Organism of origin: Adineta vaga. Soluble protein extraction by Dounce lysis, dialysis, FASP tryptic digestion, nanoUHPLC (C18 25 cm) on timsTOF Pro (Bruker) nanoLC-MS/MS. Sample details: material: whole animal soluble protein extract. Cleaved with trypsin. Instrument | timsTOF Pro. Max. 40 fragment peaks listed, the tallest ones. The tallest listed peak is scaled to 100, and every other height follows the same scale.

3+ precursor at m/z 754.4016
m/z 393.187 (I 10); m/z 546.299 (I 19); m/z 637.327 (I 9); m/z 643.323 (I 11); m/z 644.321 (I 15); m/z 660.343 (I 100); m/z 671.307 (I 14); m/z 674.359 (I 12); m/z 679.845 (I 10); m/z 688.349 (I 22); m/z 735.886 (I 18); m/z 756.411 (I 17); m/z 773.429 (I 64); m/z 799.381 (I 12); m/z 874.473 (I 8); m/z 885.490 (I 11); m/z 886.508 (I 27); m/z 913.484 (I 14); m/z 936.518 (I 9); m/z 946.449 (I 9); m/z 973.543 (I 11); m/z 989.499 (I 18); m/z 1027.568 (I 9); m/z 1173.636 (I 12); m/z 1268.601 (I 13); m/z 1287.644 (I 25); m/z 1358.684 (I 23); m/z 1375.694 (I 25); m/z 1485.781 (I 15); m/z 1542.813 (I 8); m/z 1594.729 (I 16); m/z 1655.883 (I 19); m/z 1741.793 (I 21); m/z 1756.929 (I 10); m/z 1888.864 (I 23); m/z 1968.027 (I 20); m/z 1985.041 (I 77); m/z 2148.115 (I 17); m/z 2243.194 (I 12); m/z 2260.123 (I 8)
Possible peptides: {"LYDITGHILFDSLLNSNGIR": "uncertain, 50%", "LYDITGHLLFDSLLNSNGIR": "uncertain, 50%"}
Fragment matches, taking the likeliest candidate: y5 at 546.299, y6 at 660.343, y7 at 773.429, y8 at 886.508, y9 at 973.543, y15 at 1655.883, y16 at 1756.929, y18 at 1985.041, y19 at 2148.115, b8 at 913.484, b10 at 1173.636, b12 at 1375.694, b12^2+ at 688.349, y6-NH3 at 643.323, y7-NH3 at 756.411, y18-NH3 at 1968.027, b13-H2O^2+ at 735.886